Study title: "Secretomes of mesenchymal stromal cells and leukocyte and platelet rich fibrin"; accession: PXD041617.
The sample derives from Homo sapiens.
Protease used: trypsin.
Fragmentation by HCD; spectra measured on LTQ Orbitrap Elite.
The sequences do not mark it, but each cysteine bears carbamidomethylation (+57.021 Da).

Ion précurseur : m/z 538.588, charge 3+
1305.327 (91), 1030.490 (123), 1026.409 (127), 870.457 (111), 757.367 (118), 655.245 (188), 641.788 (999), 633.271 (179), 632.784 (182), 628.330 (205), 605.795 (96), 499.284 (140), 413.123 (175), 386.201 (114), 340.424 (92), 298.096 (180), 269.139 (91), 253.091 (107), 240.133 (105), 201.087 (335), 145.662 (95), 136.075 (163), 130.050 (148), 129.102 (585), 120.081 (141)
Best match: KQELEEICHDLEA (confidence 0.99)
Calculated monoisotopic mass: 1612.7403 Da
Intensity explained: 66%
Bonds covered: 7 of 12
Protein match: Myosin-9 (MYH9, P35579)
Position in protein: 910-922
Protein's organism: Homo sapiens
Precursor neutral mass: 1612.742 Da
Peptide ends: one end was not made by the enzyme
Stretches of unproven order: K1-E3, H9-D10, L11-A13
Assignments: b10++ 641.788; y2-H2O 201.087; b5 628.330; b10-H2O++ 632.784; int(CH) 298.096; b10-NH3++ 633.271; int(CHD) 413.123; b2-H2O++ 120.081; b4 499.284; b8 1030.490; b6 757.367; b3 386.201; b7 870.457; int(HD) 253.091; b2-NH3 240.133